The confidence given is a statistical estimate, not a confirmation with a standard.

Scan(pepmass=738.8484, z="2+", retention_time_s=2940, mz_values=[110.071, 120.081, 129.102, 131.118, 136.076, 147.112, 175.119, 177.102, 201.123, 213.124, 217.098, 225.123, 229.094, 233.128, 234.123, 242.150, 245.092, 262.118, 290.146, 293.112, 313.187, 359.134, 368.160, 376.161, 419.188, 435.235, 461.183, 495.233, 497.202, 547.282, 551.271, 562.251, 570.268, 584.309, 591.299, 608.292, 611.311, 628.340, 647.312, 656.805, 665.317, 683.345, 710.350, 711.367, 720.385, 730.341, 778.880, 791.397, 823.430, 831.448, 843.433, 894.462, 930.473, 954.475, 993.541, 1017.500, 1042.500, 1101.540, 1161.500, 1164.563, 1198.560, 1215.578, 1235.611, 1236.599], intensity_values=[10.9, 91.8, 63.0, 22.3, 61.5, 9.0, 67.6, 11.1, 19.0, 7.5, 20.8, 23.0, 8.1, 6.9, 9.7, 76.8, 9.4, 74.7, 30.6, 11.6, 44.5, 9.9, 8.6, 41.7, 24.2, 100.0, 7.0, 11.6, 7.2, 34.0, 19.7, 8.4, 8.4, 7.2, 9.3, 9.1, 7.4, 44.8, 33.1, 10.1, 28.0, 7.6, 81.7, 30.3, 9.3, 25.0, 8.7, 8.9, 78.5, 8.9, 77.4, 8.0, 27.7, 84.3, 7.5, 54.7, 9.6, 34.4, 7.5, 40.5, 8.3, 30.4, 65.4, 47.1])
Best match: FNNFMLYKEDR
Match probability: 0.99
Chemical formula: C67H97N17O19S
Calculated mass: 1475.6867 Da
Error: -3.0 ppm
Explained intensity: 47%
Assigned peaks:
120.081 immonium F
136.076 immonium Y
175.119 y1
229.094 int(NN)
234.123 a2
245.092 b2-NH3
262.118 b2
290.146 y2
359.134 b3-NH3
376.161 b3
419.188 y3
547.282 y4
551.271 y8^2
608.292 y9^2
656.805 y10-NH3^2
665.317 y10^2
710.350 y5
730.341 precursor-NH3^2
823.430 y6
954.475 y7
1101.540 y8
1198.560 y9-NH3
1215.578 y9

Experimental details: The sample analysed here came from Homo sapiens. Digestion was done with trypsin. Dissociation method: HCD.